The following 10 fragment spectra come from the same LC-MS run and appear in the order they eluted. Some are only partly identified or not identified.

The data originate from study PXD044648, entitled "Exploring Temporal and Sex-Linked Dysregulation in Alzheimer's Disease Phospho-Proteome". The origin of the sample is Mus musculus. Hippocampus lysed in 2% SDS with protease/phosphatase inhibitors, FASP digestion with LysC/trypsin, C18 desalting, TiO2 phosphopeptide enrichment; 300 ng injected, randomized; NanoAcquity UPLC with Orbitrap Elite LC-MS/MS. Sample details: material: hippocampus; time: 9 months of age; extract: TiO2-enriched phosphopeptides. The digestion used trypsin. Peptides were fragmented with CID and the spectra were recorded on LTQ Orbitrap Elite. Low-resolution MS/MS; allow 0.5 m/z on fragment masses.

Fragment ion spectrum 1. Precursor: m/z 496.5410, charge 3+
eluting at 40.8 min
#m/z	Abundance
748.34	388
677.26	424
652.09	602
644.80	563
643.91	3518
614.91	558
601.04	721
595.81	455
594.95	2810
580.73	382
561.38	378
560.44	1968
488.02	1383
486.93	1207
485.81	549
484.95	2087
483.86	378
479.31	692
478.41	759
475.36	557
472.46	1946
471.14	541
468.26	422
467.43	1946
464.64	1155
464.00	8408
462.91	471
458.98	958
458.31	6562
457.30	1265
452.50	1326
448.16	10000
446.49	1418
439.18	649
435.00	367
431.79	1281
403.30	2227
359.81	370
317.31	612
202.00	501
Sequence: SNS(+79.97)WQGNMGGNKK
Conf.: 0.98
Molecular formula: C57H91N20O23PS; Explained intensity: 40%; Bonds covered: 6 of 12; Species: Mus musculus; Observed mass: 1486.601 Da
Identified fragments:
mz,ion
202.00,b2
403.30,y8^2+
446.49,y4
457.30,b4-98
464.00,parent-98^3+
467.43,y9^2+
560.44,y10^2+
594.95,y11-98^2+
643.91,y11^2+
652.09,y12-98^2+
748.34,y7

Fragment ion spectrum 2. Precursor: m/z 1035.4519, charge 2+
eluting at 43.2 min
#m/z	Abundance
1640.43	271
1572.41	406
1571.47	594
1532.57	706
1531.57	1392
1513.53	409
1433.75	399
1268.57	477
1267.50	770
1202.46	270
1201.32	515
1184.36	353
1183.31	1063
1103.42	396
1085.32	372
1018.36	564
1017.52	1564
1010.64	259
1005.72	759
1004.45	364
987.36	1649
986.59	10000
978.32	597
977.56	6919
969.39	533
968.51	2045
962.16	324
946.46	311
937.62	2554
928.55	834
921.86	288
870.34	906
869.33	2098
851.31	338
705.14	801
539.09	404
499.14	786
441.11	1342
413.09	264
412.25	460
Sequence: RS(+79.97)SQPS(+79.97)PTTVPASDSPPAK
Conf.: 0.60
Other candidates: RSS(+79.97)QPS(+79.97)PTTVPASDSPPAK, 0.25
Too few site-determining ions to place the modification firmly.
Species: Mus musculus; Observed mass: 2068.889 Da
Identified fragments for the leading candidate:
mz,ion
412.25,y4
441.11,b4-98
499.14,y5
539.09,b4
705.14,b6-98
851.31,y9-18
869.33,y9
870.34,y9 isotope
968.51,y10
969.39,y10 isotope
986.59,parent-98^2+
1004.45,b9-98
1085.32,b9-17
1103.42,b10-98
1183.31,b10-18
1201.32,b10
1202.46,b10 isotope
1267.50,y13
1268.57,y13 isotope
1433.75,y15-98
1513.53,y15-18
1531.57,y15
1532.57,y15 isotope
1571.47,b14
1572.41,b14 isotope
1640.43,b15-18

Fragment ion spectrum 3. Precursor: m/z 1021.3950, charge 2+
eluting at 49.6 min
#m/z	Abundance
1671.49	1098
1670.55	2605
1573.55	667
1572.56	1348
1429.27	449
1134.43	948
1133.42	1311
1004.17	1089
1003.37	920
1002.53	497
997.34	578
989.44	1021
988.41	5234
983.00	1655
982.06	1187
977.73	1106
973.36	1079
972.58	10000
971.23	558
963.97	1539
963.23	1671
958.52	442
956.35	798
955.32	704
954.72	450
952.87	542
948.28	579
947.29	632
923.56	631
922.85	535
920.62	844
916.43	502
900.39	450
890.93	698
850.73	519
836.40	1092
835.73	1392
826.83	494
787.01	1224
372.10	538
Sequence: DQQPSGS(+79.97)EGEDDDAEAALK
Conf.: 0.50
Other candidates: DQQPS(+79.97)GSEGEDDDAEAALK, 0.40
Too few site-determining ions to place the modification firmly.
Species: Mus musculus; Observed mass: 2040.775 Da
Identified fragments for the leading candidate:
mz,ion
372.10,b3
787.01,y16-98^2+ or y15^2+
826.83,y16-18^2+
835.73,y16^2+
850.73,y17-98^2+
947.29,y9
954.72,y18-18^2+
963.97,y18^2+
972.58,parent-98^2+
997.34,b10-98
1133.42,y11
1134.43,y11 isotope
1572.56,y16-98
1670.55,y16
1671.49,y16 isotope

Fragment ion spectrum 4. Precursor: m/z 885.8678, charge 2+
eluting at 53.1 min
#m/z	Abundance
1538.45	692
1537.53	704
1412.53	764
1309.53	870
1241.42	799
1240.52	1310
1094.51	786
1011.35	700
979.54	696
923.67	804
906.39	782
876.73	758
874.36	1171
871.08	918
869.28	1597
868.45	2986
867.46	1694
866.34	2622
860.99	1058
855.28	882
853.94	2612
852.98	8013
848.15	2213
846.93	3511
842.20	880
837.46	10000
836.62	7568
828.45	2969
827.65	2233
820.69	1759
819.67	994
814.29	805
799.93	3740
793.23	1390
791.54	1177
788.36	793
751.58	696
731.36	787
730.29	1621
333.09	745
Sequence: ATWGDGGDNS(+79.97)PSNVVSK
Conf.: 0.98
Molecular formula: C70H108N21O31P; Explained intensity: 27%; Bonds covered: 8 of 16; Species: Mus musculus; Observed mass: 1769.721 Da
Identified fragments:
mz,ion
333.09,y3
730.29,y7
731.36,y7 isotope
799.93,y15^2+
836.62,parent-98^2+
874.36,b9
876.73,parent-18^2+
1011.35,y9
1240.52,y12
1412.53,y14
1537.53,b15
1538.45,b15 isotope

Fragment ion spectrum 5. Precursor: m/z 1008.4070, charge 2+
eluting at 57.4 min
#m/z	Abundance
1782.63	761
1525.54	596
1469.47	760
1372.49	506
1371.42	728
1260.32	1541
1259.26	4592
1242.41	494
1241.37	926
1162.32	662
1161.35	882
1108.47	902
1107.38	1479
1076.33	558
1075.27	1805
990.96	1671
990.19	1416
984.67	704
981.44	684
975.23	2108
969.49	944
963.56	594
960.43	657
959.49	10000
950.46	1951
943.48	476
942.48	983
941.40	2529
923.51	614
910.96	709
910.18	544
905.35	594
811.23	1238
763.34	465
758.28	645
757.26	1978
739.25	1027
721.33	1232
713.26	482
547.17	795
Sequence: MGPSSSPIPSPS(+79.97)PS(+79.97)PTDSK
Conf.: 0.70
Other candidates: MGPSSSPIPSPS(+79.97)PSPTDS(+79.97)K, 0.10; MGPSSSPIPSPS(+79.97)PSPT(+79.97)DSK, 0.05
Too few site-determining ions to place the modification firmly.
Species: Mus musculus; Observed mass: 2014.799 Da
Identified fragments for the leading candidate:
mz,ion
713.26,y7-98
739.25,b8-18
757.26,b8
758.28,b8 isotope
811.23,y7
905.35,y17-18^2+
941.40,b10
942.48,b10 isotope
959.49,parent-98^2+
1075.27,y9
1076.33,y9 isotope
1107.38,b12-98
1108.47,b12-98 isotope
1161.35,y11-98
1241.37,y11-18
1259.26,y11
1260.32,y11 isotope
1782.63,b17

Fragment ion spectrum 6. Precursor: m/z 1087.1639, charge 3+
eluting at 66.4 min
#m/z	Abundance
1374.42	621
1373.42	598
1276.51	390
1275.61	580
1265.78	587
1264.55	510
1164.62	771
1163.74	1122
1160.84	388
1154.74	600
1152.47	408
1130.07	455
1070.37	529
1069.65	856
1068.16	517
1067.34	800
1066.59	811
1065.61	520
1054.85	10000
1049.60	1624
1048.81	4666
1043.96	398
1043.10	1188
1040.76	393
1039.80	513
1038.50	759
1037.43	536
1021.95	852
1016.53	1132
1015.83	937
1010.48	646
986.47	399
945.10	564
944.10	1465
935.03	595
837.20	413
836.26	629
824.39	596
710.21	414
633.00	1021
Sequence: ITNHEDGS(+79.97)PVNEPNETT(+79.97)PLTEPEKLPLK
Conf.: 0.65
Other candidates: ITNHEDGS(+79.97)PVNEPNET(+79.97)TPLTEPEKLPLK, 0.15
Too few site-determining ions to place the modification firmly.
Observed mass: 3258.470 Da
Identified fragments for the leading candidate:
mz,ion
633.00,y11^2+
710.21,b6
824.39,y7
836.26,b8-98
837.20,b8-98 isotope
944.10,y16^2+
1015.83,y26^3+
1016.53,y18-98^2+
1054.85,parent-98^3+
1065.61,y18^2+
1163.74,y20^2+
1264.55,y11
1373.42,b12
1374.42,b12 isotope

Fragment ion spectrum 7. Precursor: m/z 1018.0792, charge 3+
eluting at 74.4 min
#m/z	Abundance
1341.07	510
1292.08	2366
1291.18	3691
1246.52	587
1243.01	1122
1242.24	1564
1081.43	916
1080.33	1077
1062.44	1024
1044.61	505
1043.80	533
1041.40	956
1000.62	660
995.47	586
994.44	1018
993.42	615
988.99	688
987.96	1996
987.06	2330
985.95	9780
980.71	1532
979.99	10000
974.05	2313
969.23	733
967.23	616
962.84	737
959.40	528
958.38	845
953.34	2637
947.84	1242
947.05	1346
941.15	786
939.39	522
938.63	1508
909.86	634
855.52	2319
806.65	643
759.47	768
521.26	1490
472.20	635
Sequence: SDVAVPLTLHGYS(+79.97)DPGSEESGADC(+57.02)SVS(+79.97)R
Conf.: 0.10
Other candidates: SDVAVPLTLHGYS(+79.97)DPGSEESGADC(+57.02)S(+79.97)VSR, 0.10; SDVAVPLTLHGYS(+79.97)DPGS(+79.97)EESGADC(+57.02)SVSR, 0.05; SDVAVPLT(+79.97)LHGYSDPGSEESGADC(+57.02)SVS(+79.97)R, 0.05
Too few site-determining ions to place the modification firmly.
Observed mass: 3051.216 Da
Identified fragments for the leading candidate:
mz,ion
472.20,b5
953.34,b18^2+
969.23,b19-98^2+
1041.40,b21-98^2+
1242.24,y23-98^2+ or y22^2+
1291.18,y23^2+

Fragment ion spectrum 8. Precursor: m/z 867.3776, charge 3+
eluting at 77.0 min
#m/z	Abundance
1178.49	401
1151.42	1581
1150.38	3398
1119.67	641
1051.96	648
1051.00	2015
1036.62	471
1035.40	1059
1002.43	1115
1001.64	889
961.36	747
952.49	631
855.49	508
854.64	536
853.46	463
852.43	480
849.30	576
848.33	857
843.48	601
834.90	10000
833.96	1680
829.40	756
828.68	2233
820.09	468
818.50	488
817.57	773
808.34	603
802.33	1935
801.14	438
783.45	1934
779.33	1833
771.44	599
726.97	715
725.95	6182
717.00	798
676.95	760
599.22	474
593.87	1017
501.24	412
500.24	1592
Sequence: VVTTHS(+79.97)SGWDPS(+79.97)PGASFQVPEVR
Conf.: 0.35
Other candidates: VVTTHSS(+79.97)GWDPS(+79.97)PGASFQVPEVR, 0.25; VVTT(+79.97)HSSGWDPS(+79.97)PGASFQVPEVR, 0.20; VVT(+79.97)THSSGWDPS(+79.97)PGASFQVPEVR, 0.15
Too few site-determining ions to place the modification firmly.
Species: Mus musculus; Observed mass: 2599.111 Da
Identified fragments for the leading candidate:
mz,ion
500.24,y4
501.24,y4 isotope
593.87,y11^2+
599.22,y5
676.95,y13-98^2+
725.95,y13^2+
771.44,b15-98^2+
783.45,y14^2+
834.90,parent-98^3+
849.30,b8
952.49,b18-98^2+
961.36,y8
1002.43,b19-98^2+
1035.40,b9
1051.00,b19^2+
1150.38,b10
1151.42,b10 isotope

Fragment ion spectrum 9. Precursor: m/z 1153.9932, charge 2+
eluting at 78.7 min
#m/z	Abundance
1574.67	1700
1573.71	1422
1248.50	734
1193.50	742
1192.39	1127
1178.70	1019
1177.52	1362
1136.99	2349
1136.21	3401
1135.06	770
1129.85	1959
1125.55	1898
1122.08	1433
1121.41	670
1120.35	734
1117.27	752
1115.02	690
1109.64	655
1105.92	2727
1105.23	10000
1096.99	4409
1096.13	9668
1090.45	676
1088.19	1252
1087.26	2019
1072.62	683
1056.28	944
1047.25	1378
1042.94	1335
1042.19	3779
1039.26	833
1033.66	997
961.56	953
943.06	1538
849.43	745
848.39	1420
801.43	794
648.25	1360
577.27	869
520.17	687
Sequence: GS(+79.97)PTGSS(+79.97)PNNASELSLASLTEK
Conf.: 0.55
Other candidates: GS(+79.97)PTGS(+79.97)SPNNASELSLASLTEK, 0.25; GSPTGS(+79.97)S(+79.97)PNNASELSLASLTEK, 0.05; GSPT(+79.97)GSS(+79.97)PNNASELSLASLTEK, 0.05
Too few site-determining ions to place the modification firmly.
Species: Mus musculus; Observed mass: 2305.972 Da
Identified fragments for the leading candidate:
mz,ion
577.27,y5
648.25,y6
848.39,y8
849.43,y8 isotope
943.06,y18^2+
961.56,y9
1042.19,b10-17 or y20^2+
1072.62,y10-18
1090.45,y10
1105.23,parent-98^2+
1125.55,y21^2+
1177.52,y11
1178.70,y11 isotope
1573.71,y15
1574.67,y15 isotope

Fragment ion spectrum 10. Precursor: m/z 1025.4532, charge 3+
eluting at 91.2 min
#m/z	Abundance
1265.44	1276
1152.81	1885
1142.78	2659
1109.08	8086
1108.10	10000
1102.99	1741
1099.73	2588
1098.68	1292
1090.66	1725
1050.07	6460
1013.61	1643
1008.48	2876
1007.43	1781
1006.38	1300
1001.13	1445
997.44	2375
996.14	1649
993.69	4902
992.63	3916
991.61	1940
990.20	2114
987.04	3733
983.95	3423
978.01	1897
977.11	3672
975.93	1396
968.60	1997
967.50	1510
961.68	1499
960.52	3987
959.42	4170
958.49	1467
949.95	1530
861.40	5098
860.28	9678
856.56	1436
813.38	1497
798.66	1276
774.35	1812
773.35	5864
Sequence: IYIDS(+79.97)PTNTSISAAS(+79.97)FSSLVSPQGGDGSR
Conf.: 0.15
Other candidates: IYIDS(+79.97)PTNTSISAASFS(+79.97)SLVSPQGGDGSR, 0.15; IYIDS(+79.97)PTNTS(+79.97)ISAASFSSLVSPQGGDGSR, 0.10; IYIDS(+79.97)PTNTSIS(+79.97)AASFSSLVSPQGGDGSR, 0.10
Too few site-determining ions to place the modification firmly.
Observed mass: 3073.338 Da
Identified fragments for the leading candidate:
mz,ion
773.35,y8
774.35,y8 isotope
860.28,y9
861.40,y9 isotope
958.49,b17^2+
959.42,y10
992.63,parent-98^3+
1102.99,y22^2+ or b21-98^2+
1108.10,b20^2+